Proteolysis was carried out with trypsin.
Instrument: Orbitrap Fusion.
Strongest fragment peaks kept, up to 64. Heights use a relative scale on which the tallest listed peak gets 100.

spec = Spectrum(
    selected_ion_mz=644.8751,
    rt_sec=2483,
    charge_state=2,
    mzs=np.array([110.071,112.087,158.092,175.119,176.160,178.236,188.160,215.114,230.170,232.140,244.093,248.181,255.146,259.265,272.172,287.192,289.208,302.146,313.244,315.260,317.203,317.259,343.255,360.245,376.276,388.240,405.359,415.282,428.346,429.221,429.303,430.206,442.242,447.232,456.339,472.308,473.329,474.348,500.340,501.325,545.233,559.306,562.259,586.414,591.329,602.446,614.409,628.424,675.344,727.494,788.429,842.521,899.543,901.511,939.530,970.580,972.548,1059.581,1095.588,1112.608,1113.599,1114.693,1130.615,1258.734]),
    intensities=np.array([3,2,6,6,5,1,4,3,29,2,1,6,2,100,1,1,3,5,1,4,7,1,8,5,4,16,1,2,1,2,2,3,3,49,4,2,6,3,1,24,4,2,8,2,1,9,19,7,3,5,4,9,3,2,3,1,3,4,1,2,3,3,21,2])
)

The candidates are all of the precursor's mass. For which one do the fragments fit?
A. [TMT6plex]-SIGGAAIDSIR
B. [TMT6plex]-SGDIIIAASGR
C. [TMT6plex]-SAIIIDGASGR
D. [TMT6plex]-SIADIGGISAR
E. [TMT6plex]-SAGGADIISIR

Select C ([TMT6plex]-SAIIIDGASGR).

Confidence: 99%
Annotated peaks: R-NH3 immonium at 112.087, y1-NH3+ at 158.092, y1+ at 175.119, y2-NH3+ at 215.114, intact tag at 230.170, y2+ at 232.140, int. DGA at 244.093, a1+ at 289.208, y3-NH3+ at 302.146, b1+ at 317.203, a2+ at 360.245, b2+ at 388.240, y5-H2O+ at 429.221, y5-NH3+ at 430.206, y5+ at 447.232, a3+ at 473.329, b3+ at 501.325, y6-NH3+ at 545.233, y6+ at 562.259, a4+ at 586.414, b4+ at 614.409, y7+ at 675.344, b5+ at 727.494, y8+ at 788.429, b6+ at 842.521, b7+ at 899.543, y9+ at 901.511, b8+ at 970.580, y10+ at 972.548